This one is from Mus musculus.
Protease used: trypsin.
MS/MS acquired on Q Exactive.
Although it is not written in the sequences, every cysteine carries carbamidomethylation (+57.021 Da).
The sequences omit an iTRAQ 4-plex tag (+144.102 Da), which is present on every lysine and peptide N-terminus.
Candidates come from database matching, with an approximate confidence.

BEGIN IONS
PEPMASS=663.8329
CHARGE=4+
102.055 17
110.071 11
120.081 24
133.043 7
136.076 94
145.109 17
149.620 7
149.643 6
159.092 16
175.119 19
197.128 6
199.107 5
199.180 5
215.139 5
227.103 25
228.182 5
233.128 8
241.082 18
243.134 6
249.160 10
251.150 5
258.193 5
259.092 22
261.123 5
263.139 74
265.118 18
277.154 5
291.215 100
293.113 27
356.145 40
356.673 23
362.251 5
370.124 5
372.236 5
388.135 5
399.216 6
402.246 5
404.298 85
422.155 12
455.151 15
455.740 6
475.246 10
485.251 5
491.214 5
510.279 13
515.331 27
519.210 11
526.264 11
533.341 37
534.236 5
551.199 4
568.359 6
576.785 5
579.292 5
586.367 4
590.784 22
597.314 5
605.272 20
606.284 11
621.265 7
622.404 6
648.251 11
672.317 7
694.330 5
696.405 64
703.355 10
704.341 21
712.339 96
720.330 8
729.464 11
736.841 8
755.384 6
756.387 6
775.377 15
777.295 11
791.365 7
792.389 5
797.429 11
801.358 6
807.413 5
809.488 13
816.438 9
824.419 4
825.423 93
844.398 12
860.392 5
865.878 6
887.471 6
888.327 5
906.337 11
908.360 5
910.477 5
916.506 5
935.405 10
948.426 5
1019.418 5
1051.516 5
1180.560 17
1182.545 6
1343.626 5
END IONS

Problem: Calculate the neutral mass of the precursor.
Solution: 2651.302 Da, i.e. (m/z − 1.00728) × 4.

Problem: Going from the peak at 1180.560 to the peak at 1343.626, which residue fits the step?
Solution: The gap amounts to 163.066; the matching residue is tyrosine (Y) at residue mass 163.063.

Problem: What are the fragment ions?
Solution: y_1 +K 291.215, y_2 +I 404.298, y_3 +E 533.341, y_4 +Y 696.405, y_5 +L 809.488, b_1 +I 258.193, b_3 +HD 510.279, b_4 +S 597.314, b_5 +D 712.339, b_5²⁺ 356.673, b_6 +I 825.423, b_8 +PE 1051.516, b_8²⁺ 526.264, b_9 +E 1180.560, b_9²⁺ 590.784, b_10 +Y 1343.626, b_10²⁺ 672.317, b_11²⁺ +E 736.841, b_12²⁺ +E 801.358, b_13²⁺ +E 865.878, y_3-H2O 515.331, b_5-H2O 694.330, b_6-H2O 807.413, a_6 797.429, int. PE-CO 199.107, int. EL-CO 215.139, int. PE 227.103, int. EE-H2O 241.082, int. EL 243.134, int. LY-CO 249.160, int. EE 259.092, int. EY-CO 265.118, int. LY 277.154, int. EY 293.113, int. PEE 356.145, int. EEE-H2O 370.124, int. EEE 388.135, int. EEY 422.155, int. HDSD 455.151, int. PEEY 519.210, int. EEYE 551.199, int. PEEYE 648.251, int. PEEYEE 777.295, imm E 102.055, imm H 110.071, imm Y 136.076, intact tag 145.109

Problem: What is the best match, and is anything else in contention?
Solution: IHDSDIPEEYEEELLYEIK (99%)